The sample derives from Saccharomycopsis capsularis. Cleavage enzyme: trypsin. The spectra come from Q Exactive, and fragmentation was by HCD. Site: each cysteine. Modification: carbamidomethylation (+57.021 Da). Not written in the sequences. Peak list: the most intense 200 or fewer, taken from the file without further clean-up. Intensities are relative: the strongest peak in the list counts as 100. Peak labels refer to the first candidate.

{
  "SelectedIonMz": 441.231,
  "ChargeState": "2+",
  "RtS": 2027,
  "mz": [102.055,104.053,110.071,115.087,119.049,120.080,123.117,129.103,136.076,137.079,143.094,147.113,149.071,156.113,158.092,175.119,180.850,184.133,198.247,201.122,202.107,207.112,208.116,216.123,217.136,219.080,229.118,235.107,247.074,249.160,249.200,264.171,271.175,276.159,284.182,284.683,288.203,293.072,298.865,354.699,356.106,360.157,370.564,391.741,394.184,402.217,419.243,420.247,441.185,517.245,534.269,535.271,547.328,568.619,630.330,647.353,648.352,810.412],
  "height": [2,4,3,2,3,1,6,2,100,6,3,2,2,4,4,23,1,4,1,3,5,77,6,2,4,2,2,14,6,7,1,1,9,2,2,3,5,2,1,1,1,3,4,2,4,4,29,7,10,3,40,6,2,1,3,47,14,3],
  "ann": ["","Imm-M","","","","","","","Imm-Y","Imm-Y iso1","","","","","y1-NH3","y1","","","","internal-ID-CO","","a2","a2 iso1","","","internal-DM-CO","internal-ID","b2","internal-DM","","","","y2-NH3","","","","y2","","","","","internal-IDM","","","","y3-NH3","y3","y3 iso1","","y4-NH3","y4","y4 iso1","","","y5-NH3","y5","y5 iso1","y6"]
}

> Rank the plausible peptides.
AYIDMLR (secure)

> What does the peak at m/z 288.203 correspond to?
m/z 288.203: y2, the last 2 residues (LR), charge 1+.

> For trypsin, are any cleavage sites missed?
None were missed.